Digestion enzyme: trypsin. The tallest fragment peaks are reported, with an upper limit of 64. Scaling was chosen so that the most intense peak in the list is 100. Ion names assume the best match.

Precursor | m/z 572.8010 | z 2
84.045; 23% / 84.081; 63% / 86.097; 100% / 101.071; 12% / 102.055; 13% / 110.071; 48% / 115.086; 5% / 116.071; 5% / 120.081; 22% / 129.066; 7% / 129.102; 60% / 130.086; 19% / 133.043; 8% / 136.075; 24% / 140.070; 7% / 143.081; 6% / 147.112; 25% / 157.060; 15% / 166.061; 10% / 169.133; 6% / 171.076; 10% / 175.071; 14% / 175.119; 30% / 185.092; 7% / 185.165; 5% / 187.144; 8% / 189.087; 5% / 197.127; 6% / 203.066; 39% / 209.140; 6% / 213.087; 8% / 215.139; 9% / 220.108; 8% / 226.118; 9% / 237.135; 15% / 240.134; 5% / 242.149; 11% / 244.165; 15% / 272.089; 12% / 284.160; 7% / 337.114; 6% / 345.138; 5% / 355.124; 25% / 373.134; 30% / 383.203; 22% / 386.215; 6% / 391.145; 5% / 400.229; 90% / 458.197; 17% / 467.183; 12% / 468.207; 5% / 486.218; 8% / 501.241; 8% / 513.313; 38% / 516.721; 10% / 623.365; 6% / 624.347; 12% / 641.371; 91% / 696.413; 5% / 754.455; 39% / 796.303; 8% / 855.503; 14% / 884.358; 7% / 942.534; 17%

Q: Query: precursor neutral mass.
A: Neutral mass: 1143.587 Da; formula: (m/z − 1.00728) × 2.

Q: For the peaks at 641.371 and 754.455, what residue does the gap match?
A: Gap 113.084: leucine or isoleucine (L/I), residue mass 113.084.

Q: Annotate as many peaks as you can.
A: y1 +R 175.12, y3 +PQ 400.23, y4 +I 513.31, y5 +Q 641.37, y6 +I 754.46, y7 +T 855.50, y8 +S 942.53, b2 +SD 203.07, b4 +ST 391.15, y3-NH3 383.20, y5-NH3 624.35, b3-H2O 272.09, b4-H2O 373.13, b5-H2O 486.22, a2 175.07, int ST-H2O 171.08, int TI-CO 187.14, int ST 189.09, int TI-H2O 197.13, int TI 215.14, int PQ 226.12, int IQ 242.15, imm. Q-NH3 84.05, imm. L/I 86.10, imm. Q 101.07

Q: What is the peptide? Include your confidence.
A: SDSTIQIPQR [very high]